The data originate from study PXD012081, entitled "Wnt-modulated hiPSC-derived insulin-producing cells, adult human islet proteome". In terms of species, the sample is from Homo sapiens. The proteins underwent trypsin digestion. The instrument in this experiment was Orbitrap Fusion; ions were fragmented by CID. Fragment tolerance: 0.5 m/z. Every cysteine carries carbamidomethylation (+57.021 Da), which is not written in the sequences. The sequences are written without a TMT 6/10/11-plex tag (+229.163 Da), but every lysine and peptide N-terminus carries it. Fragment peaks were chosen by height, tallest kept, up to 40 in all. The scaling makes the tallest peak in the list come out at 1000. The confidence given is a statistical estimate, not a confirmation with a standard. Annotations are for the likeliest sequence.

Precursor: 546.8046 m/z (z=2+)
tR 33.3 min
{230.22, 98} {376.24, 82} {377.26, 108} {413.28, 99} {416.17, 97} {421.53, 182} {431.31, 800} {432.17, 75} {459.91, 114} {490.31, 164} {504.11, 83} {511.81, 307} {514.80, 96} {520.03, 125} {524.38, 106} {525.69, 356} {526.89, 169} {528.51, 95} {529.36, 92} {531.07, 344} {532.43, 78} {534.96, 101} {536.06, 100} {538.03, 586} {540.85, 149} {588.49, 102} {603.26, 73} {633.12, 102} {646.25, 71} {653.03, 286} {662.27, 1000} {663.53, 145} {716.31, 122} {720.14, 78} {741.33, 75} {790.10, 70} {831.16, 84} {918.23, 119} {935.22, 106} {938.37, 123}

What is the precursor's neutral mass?
The calculation (m/z − 1.00728) × 2 returns 1091.595 Da.

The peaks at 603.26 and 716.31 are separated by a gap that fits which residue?
The gap comes to 113.05. The residue that fits is leucine or isoleucine (L/I), residue mass 113.08.

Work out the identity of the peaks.
377.26 is b1; 413.28 is y3-H2O; 431.31 is y3; 432.17 is y3 13C; 490.31 is b2; 538.03 is parent-H2O 2+; 603.26 is y5; 662.27 is b4; 716.31 is y6

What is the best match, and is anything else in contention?
#1 FLGDQQR (98%)

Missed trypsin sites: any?
It has none.

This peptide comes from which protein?
Lysine-specific demethylase 3A (KDM3A, Q9Y4C1), residues 133 to 139.